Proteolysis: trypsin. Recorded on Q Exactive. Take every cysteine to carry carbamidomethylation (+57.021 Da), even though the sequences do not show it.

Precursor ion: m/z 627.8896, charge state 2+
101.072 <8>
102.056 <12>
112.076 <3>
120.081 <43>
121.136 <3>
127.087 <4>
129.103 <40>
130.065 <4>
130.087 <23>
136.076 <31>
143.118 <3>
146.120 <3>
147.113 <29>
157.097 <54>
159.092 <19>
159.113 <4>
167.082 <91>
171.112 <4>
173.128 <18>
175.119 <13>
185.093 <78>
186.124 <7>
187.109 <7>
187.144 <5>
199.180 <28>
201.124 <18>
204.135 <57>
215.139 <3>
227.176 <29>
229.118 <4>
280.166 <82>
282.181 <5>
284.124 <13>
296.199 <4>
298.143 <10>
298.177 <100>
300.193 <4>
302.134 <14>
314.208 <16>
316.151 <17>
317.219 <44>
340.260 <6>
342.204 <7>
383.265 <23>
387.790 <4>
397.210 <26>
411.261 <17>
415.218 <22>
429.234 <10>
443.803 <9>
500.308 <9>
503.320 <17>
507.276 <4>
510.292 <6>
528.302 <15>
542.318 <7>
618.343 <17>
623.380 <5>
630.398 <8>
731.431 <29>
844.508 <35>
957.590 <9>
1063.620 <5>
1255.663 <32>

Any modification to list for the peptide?
Negative.

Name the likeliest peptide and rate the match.
PSLIILDSVIGK
How sure: near certain, 99%

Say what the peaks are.
mz,ion
147.113,y1
204.135,y2
317.219,y3
503.320,y5
618.343,y6
731.431,y7
844.508,y8
957.590,y9
185.093,b2
298.177,b3
411.261,b4
129.103,y1-H2O
130.087,y1-NH3
186.124,y2-H2O
187.109,y2-NH3
300.193,y3-NH3
167.082,b2-H2O
280.166,b3-H2O
157.097,a2
383.265,a4
143.118,internal IG-CO
171.112,internal IG
173.128,internal SL-CO
199.180,internal LI-CO
201.124,internal SL
227.176,internal LI
229.118,internal LD
284.124,internal DSV-H2O
296.199,internal SLI-H2O
302.134,internal DSV
314.208,internal SLI
316.151,internal LDS
340.260,internal LII
342.204,internal ILD
415.218,internal LDSV
429.234,internal ILDS